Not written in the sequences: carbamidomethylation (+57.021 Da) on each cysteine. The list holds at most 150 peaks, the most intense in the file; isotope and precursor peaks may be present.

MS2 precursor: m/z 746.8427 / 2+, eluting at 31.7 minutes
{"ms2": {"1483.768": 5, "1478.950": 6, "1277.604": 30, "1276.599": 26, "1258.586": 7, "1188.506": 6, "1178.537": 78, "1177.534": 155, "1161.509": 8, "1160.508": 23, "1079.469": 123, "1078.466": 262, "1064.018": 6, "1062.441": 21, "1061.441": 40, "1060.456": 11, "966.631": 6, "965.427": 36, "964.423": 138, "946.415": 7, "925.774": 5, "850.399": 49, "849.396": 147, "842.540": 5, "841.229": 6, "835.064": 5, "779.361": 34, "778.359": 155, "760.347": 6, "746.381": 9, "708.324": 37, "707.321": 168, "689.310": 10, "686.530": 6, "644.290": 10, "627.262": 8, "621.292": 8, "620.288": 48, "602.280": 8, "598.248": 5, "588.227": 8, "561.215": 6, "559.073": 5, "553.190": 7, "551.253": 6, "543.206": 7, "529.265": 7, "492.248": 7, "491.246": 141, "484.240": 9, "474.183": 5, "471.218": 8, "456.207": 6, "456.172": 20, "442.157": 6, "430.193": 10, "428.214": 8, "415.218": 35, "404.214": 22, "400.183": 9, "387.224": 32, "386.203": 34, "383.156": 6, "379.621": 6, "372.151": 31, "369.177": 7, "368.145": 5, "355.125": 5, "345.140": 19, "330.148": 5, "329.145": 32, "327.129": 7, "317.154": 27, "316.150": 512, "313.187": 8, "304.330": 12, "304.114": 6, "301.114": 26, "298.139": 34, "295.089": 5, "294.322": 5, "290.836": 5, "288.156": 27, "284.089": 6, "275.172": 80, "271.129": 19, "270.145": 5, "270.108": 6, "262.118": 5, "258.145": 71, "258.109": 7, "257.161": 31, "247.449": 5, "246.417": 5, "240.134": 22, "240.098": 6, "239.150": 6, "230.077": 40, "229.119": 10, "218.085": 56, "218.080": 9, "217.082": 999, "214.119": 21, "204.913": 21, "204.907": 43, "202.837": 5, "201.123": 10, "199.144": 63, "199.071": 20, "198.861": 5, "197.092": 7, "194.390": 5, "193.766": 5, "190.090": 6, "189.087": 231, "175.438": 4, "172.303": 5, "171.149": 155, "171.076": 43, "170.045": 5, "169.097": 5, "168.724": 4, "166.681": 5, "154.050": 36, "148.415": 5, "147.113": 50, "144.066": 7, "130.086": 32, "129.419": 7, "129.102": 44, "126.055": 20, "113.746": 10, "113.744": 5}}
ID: SEVVNDATSEGEQK
Conf.: secure
Modifications: none; Precursor neutral mass: 1491.671 Da
Peaks accounted for:
147.113,y1
275.172,y2
404.214,y3
778.359,y7
849.396,y8
964.423,y9
1078.466,y10
1177.534,y11
1276.599,y12
217.082,b2
316.150,b3
415.218,b4
529.265,b5
644.290,b6
129.102,y1-H2O
130.086,y1-NH3
257.161,y2-H2O
258.145,y2-NH3
386.203,y3-H2O
760.347,y7-H2O
946.415,y9-H2O
1060.456,y10-H2O
1061.441,y10-NH3
1160.508,y11-NH3
1258.586,y12-H2O
199.071,b2-H2O
298.139,b3-H2O
627.262,b6-NH3
189.087,a2
288.156,a3
387.224,a4
171.149,int. VV-CO
199.144,int. VV
201.123,int. EV-CO
214.119,int. VN
229.119,int. EV
230.077,int. ND
240.098,int. EQ-H2O
258.109,int. EQ
301.114,int. NDA
313.187,int. VVN
329.145,int. VND
400.183,int. VNDA
428.214,int. VVND
190.090,a2 M+1
218.085,b2 M+1
317.154,b3 M+1
330.148,int. VND M+1
779.361,y7 M+1
850.399,y8 M+1
965.427,y9 M+1
1062.441,y10-NH3 M+1
1079.469,y10 M+1
1161.509,y11-NH3 M+1
1178.537,y11 M+1
1277.604,y12 M+1

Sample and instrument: Digestion of the proteins employed trypsin. Instrument: Q Exactive.